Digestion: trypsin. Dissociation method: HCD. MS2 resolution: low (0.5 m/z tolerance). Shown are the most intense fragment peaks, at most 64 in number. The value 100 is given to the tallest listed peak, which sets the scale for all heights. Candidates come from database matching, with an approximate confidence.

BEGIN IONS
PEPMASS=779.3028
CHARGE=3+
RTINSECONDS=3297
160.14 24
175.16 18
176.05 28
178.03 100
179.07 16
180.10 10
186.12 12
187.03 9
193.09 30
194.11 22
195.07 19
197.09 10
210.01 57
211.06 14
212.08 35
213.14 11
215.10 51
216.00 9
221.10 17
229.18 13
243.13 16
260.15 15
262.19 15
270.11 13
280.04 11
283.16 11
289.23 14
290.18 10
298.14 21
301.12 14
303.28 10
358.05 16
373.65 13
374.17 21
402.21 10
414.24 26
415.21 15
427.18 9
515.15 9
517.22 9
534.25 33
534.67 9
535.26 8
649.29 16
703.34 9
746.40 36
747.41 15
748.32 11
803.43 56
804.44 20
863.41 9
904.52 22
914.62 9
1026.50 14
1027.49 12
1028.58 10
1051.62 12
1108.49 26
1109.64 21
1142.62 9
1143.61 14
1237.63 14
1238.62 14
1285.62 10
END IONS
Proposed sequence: C(+39.99)VDGQC(+57.02)VC(+57.02)HEGFTGPDC(+57.02)AQR - more likely than not, 70%; or anything else - less likely, 30%
Assignments: 175.16 [y1], 215.10 [a2], 243.13 [b2], 303.28 [y2], 358.05 [b3], 373.65 [y6²⁺], 374.17 [y3], 517.22 [y4-NH3], 534.25 [y4], 649.29 [y5], 703.34 [b6], 746.40 [y6], 747.41 [y6 isotope], 803.43 [y7], 804.44 [y7 isotope], 904.52 [y8], 1051.62 [y9], 1108.49 [y10], 1109.64 [y10 isotope], 1237.63 [y11]